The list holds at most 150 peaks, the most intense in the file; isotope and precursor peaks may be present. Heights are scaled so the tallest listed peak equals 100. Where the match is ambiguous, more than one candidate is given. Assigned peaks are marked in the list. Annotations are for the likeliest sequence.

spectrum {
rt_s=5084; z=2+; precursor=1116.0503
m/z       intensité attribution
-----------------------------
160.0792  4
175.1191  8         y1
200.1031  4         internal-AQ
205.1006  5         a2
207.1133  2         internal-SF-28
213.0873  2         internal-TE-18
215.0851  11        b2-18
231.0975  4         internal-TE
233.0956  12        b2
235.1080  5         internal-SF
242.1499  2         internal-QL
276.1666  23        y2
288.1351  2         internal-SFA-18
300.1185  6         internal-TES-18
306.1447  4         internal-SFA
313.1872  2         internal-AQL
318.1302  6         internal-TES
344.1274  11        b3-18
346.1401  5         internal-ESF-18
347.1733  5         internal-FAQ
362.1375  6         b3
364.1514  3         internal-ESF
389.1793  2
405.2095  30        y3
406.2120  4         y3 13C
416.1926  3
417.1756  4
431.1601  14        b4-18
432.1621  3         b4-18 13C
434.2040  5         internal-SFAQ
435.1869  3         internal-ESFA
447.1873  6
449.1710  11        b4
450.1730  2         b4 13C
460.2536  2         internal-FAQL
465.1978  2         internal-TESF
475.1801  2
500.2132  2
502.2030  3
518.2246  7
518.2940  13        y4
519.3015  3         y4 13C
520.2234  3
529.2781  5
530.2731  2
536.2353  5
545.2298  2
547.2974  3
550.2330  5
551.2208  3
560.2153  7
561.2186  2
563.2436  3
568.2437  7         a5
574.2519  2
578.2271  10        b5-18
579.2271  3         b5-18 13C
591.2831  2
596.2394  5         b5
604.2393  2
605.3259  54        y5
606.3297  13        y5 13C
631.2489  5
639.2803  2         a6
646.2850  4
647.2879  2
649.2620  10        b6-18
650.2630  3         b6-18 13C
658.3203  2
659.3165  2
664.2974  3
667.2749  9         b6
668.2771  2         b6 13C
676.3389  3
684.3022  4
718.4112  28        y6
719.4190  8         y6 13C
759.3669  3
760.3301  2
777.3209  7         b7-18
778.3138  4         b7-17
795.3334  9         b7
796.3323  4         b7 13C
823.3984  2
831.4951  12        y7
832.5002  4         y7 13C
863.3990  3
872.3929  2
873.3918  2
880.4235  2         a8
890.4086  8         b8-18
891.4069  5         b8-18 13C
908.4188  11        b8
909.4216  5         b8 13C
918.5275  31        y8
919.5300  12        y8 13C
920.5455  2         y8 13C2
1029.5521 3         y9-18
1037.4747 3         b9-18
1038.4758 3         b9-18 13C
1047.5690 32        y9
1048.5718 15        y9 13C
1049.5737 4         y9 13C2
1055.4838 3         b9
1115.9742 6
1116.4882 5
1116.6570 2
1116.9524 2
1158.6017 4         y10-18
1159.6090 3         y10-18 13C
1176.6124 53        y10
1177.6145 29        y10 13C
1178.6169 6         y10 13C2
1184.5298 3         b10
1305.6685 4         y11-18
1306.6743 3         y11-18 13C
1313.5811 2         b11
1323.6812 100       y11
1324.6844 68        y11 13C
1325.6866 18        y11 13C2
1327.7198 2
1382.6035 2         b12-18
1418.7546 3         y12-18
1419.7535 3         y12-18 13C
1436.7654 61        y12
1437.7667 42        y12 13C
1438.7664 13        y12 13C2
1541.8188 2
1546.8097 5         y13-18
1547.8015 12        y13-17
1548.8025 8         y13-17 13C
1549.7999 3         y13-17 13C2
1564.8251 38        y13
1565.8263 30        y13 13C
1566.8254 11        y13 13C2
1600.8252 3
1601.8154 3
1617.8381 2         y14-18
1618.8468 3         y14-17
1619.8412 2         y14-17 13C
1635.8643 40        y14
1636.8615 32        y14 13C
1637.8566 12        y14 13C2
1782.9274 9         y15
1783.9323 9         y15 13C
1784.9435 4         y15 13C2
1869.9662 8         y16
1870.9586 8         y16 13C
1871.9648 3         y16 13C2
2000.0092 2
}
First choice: MTESFAQLFEESLLSIETR (near certain, 99%)
Modifications: none; Calculated monoisotopic mass: 2230.0828 Da; Precursor error: +1.5 ppm; Intensity explained: 89%; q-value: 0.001; Neutral mass: 2230.086 Da; Residues the ladder does not order: M1-T2

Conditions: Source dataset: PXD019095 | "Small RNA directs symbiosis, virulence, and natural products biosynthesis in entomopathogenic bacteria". The sample is from Photorhabdus laumondii. The study examines how the Hfq-dependent small RNA ArcZ controls specialized metabolite production in entomopathogenic bacteria by base-pairing with the mRNA of the repressor HexA. Label-free proteomics of bacterial cell pellets was used alongside transcriptomics to describe the regulon. Digest: trypsin. MS/MS acquired on Q Exactive.